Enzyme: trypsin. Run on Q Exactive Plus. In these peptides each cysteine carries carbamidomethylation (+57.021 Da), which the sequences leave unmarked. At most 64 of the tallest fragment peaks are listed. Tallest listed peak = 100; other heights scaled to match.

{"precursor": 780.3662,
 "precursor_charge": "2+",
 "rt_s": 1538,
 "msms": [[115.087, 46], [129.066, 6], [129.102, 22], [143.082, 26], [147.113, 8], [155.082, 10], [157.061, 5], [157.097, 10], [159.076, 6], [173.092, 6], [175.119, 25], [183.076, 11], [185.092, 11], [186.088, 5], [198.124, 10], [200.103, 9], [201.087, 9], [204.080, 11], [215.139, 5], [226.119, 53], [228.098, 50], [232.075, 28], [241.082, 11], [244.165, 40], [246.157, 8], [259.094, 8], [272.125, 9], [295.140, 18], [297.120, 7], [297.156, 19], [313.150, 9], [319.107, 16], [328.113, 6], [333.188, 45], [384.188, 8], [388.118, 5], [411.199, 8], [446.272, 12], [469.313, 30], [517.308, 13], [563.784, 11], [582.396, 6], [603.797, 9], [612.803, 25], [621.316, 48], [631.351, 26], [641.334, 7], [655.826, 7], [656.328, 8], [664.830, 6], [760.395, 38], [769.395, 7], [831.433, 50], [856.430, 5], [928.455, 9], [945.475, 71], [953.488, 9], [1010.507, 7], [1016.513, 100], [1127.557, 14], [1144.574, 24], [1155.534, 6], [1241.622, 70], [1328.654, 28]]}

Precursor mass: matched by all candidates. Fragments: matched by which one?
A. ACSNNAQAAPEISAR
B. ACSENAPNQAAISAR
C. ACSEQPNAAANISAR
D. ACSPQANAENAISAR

Option D. b and y ions that find a matching peak: 10 for A, 11 for B, 11 for C and 17 for D.

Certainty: near certain
Marked peaks: 157.097 (internal SP-CO) | 159.076 (internal SA) | 173.092 (internal AE-CO) | 175.119 (y1) | 183.076 (internal AE-H2O) | 185.092 (internal SP) | 186.088 (internal AN) | 198.124 (internal PQ-CO) | 200.103 (internal QA) | 201.087 (internal AE) | 204.080 (a2) | 226.119 (internal PQ) | 232.075 (b2) | 246.157 (y2) | 295.140 (internal SPQ-H2O) | 297.156 (internal PQA) | 313.150 (internal SPQ) | 319.107 (b3) | 333.188 (y3) | 384.188 (internal SPQA) | 411.199 (internal PQAN) | 446.272 (y4) | 517.308 (y5) | 563.784 (y11-H2O 2+) | 612.803 (y12-NH3 2+) | 621.316 (y12 2+) | 631.351 (y6) | 655.826 (y13-H2O 2+) | 656.328 (y13-H2O 2+ isotope) | 664.830 (y13 2+) | 760.395 (y7) | 831.433 (y8) | 928.455 (y9-NH3) | 945.475 (y9) | 1016.513 (y10) | 1144.574 (y11) | 1241.622 (y12) | 1328.654 (y13)